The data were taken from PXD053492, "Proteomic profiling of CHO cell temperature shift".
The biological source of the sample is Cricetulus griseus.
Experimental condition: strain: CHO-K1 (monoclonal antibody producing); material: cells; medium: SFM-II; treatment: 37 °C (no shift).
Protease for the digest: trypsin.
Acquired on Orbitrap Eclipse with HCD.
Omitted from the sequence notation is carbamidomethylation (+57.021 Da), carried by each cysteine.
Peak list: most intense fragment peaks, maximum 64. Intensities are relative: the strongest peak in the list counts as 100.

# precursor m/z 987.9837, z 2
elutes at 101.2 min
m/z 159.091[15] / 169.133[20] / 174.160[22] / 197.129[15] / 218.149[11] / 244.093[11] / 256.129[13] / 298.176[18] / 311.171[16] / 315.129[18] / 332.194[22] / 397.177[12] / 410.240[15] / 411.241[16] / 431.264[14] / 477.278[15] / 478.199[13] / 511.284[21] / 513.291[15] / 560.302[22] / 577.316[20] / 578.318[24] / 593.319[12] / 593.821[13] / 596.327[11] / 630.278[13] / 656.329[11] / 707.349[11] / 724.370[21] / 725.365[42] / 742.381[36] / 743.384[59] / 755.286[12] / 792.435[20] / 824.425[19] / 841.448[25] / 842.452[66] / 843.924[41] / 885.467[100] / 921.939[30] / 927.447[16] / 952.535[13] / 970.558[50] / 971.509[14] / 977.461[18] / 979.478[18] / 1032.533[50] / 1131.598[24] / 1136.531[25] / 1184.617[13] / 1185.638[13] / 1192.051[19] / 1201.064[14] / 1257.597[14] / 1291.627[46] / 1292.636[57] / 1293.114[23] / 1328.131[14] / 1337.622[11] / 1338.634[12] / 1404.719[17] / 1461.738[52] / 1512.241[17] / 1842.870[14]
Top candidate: SSGGPGAGLCVFPLDEVNAK, probability 0.99
Molecular formula: C85H135N23O29S
Error: +0.6 ppm
Matched intensity: 32%
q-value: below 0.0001
Neutral mass: 1973.953 Da
Order not fixed by the main ion series: S1-G4, P5-A7, P13-D15, A19-K20
Assignments:
218.15,y2
332.19,y3
431.26,y4
560.30,y5
885.47,y8
1032.53,y9
1131.60,y10
1291.63,y11
1404.72,y12
1461.74,y13
843.92,y16++
979.48,p-NH3++
1292.64,y11 isotope